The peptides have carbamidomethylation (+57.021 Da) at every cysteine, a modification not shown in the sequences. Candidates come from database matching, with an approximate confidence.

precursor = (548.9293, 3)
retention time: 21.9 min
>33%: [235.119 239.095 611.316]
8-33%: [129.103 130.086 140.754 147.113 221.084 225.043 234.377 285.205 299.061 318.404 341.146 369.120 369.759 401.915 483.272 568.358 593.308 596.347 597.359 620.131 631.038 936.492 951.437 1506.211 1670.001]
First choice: RKS(+79.97)ELPQDPHTEK
How sure: high
Lower-ranked matches: n/a
Chemical formula: C66H110N21O26P | Theoretical neutral mass: 1643.7668 Da | Mass error: -0.5 ppm | Share of listed intensity explained: 58% | Bonds covered: 4 of 12 | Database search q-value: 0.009 | Source protein: Serine/threonine-protein phosphatase 2A 56 kDa regulatory subunit gamma isoform (Ppp2r5c, Q60996) | Residues: 495-507 | Residues the ladder does not order: R1-K2, S3-L5, P6-D8, P9-E12
Peak assignments: 611.316 (y5); 235.119 (int PH); 483.272 (b4-98); 596.347 (b5-98); 341.146 (int PQD); 936.492 (b8-98); 951.437 (y8); 593.308 (y5-18); 285.205 (b2); 129.103 (y1-18); 147.113 (y1); 130.086 (y1-17)

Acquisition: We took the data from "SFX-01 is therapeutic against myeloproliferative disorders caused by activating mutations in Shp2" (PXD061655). Source organism: Mus musculus. Sample details: material: CD11b+ myeloid bone marrow cells; genotype: Ptpn11 D61G heterozygous; time: 2 h; medium: serum-free medium; extract: TiO2-enriched phosphopeptides. The proteins underwent trypsin digestion. For these measurements the instrument was Q Exactive.